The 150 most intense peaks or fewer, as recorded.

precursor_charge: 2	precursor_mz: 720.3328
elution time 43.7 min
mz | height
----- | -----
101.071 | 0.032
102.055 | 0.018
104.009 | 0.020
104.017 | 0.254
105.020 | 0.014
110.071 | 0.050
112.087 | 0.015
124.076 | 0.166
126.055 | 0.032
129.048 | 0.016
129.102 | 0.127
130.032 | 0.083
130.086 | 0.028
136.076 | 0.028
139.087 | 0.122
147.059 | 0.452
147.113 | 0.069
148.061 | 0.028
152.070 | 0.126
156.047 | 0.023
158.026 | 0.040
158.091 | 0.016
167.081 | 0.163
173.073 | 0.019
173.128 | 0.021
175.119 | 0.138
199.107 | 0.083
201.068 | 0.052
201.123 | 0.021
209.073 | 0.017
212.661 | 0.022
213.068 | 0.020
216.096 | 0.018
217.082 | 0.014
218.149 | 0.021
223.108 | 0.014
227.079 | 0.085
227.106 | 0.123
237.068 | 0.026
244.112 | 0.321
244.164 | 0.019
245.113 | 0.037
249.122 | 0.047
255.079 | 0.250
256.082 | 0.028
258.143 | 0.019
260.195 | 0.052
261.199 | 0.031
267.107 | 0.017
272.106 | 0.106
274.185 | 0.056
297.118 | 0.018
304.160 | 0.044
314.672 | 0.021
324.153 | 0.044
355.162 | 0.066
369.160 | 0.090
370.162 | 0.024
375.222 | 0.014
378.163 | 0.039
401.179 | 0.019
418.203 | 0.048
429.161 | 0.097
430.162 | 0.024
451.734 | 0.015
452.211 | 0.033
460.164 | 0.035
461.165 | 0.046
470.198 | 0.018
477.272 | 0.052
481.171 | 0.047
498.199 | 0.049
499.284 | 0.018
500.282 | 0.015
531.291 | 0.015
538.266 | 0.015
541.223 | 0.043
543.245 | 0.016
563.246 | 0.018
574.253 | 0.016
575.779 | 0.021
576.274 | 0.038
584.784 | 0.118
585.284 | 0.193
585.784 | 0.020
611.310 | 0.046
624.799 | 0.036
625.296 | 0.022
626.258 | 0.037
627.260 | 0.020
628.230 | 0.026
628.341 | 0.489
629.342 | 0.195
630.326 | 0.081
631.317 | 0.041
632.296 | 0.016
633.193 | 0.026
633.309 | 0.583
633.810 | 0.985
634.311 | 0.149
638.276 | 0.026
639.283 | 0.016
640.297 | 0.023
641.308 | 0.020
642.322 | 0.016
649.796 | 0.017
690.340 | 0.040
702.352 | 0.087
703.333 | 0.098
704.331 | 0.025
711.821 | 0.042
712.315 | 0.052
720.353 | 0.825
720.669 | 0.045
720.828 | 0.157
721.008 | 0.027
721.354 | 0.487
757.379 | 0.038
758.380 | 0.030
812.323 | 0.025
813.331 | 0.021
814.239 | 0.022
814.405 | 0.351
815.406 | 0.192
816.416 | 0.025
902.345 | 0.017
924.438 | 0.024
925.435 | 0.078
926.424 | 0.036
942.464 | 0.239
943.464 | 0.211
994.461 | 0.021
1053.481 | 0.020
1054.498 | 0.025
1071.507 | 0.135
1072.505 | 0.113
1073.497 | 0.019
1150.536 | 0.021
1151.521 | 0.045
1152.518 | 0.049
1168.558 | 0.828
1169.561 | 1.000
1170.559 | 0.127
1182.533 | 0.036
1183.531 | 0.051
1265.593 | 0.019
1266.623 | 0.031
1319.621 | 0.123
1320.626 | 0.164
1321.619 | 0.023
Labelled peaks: y1 +R at 175.119, y2 +E at 304.160, y3 +N at 418.203, y4 +L at 531.291, y5 +P at 628.341, y6 +E at 757.379, y7 +G at 814.405, y8 +Q at 942.464, y9 +E at 1071.507, y10 +P at 1168.558, y10(2+) at 584.784, y11(2+) +P at 633.309, b2 +C[Propionamide]P at 272.106, b3 +P at 369.160, b4 +E at 498.199, b5 +Q at 626.258, b7 +GE at 812.323, y1-NH3 at 158.091, y3-NH3 at 401.179, y5-NH3 at 611.310, y8-NH3 at 925.435, y9-H2O at 1053.481, y10-H2O at 1150.536, y10-NH3 at 1151.521, y10-H2O(2+) at 575.779, y10-NH3(2+) at 576.274, y11-NH3(2+) at 624.799, a1 at 147.059, a2 at 244.112, p-NH3(2+) at 711.821, int PPE at 324.153, int PEQ at 355.162, int PPEQ at 452.211, int PEQGE at 541.223, int PPEQGE at 638.276, imm Q at 101.071, imm E at 102.055, imm R-NH3 at 112.087, a1 M+1 at 148.061, a2 M+1 at 245.113, b3 M+1 at 370.162, y11-NH3(2+) M+1 at 625.296, b5 M+1 at 627.260, y5 M+1 at 629.342, int PPEQGE M+1 at 639.283, y6 M+1 at 758.380, b7 M+1 at 813.331, y7 M+1 at 815.406, y7 M+2 at 816.416, y8 M+1 at 943.464, y9 M+1 at 1072.505, y10-NH3 M+1 at 1152.518, y10 M+1 at 1169.561, y10 M+2 at 1170.559
Best match: C[Propionamide]PPEQGEPLNER - 90%
Elemental formula: C59H94N18O22S | Error: -0.0 ppm | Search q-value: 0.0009 | Protein: Sucrase-isomaltase, intestinal (Sis, F8VQM5) | Protein's organism: Mus musculus | Stretches of unproven order: none

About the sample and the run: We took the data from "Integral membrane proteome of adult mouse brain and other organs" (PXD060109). The sample was sourced from Mus musculus. The sample: genotype: wild type; material: intestine; extract: integral membrane fraction (carbonate-extracted); time: adult. For digestion, trypsin was used.